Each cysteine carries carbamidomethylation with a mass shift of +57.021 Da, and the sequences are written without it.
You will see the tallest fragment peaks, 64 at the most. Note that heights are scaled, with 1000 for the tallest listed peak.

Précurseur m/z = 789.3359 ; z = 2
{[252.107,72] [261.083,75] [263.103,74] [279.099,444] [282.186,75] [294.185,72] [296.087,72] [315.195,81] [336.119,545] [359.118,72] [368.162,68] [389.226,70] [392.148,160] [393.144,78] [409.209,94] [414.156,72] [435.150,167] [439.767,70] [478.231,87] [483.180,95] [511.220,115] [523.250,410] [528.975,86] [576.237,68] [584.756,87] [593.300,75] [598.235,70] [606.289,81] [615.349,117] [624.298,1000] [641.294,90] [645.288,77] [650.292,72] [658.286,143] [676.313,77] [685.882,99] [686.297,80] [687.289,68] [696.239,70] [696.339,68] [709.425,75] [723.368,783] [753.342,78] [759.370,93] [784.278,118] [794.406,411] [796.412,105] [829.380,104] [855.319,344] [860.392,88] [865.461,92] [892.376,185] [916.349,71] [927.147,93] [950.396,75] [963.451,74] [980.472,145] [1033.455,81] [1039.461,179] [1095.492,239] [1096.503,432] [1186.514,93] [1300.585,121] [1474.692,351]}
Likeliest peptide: DYGFDDAAVTNN(+0.98)FK, 75%; DYGFDDAAVTN(+0.98)NFK, 10%
The peaks do not settle the modification site.
Protein: Outer membrane protein, hypothetical (BruAb1_0116, F8WJU4); Location: 203-216; Organism: Brucella abortus
Marked peaks, taking the likeliest candidate: 294.19 y2, 409.21 y3, 523.25 y4, 624.30 y5, 723.37 y6, 794.41 y7, 980.47 y9, 1095.49 y10, 650.29 y12 2+, 279.10 b2, 336.12 b3, 483.18 b4, 784.28 b7, 855.32 b8, 606.29 y5-H2O, 963.45 y9-NH3, 641.29 y12-H2O 2+, 261.08 b2-H2O, 263.10 int(FD), 368.16 int(YGF), 435.15 int(GFDD)

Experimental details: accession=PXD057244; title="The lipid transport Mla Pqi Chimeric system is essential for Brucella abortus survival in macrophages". The sample originates from Brucella abortus. Digestion enzyme: trypsin. Data acquired on timsTOF Pro.